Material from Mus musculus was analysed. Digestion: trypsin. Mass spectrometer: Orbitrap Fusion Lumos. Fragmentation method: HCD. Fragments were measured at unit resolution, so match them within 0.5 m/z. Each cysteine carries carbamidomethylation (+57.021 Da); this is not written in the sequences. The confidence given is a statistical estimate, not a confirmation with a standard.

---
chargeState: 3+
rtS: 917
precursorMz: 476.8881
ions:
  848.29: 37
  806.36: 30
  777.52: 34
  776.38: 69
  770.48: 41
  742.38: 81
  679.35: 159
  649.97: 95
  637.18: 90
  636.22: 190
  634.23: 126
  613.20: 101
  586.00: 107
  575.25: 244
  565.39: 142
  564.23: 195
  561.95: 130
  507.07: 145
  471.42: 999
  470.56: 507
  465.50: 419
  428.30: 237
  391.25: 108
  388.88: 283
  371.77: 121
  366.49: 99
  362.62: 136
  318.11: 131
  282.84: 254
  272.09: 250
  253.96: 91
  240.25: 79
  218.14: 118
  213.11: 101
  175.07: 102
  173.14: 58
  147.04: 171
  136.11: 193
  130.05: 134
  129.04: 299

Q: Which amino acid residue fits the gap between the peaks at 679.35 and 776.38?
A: The observed gap, 97.03, agrees with the residue mass of proline (P), 97.05.

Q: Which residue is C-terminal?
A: Lysine (K)

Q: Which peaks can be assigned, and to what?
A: 147.04 is y1; 564.23 is y5; 282.84 is y5++; 679.35 is y6; 776.38 is y7; 388.88 is y7++; 391.25 is y10+++; 129.04 is y1-H2O; 636.22 is b5-NH3; 848.29 is b7-NH3; 428.30 is b11+++ or y11-H2O+++; 507.07 is y4 or b4-NH3; 637.18 is b5-NH3 isotope; 777.52 is y7 isotope

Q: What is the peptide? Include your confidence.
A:
- QEHEEPDGGFRK (confident)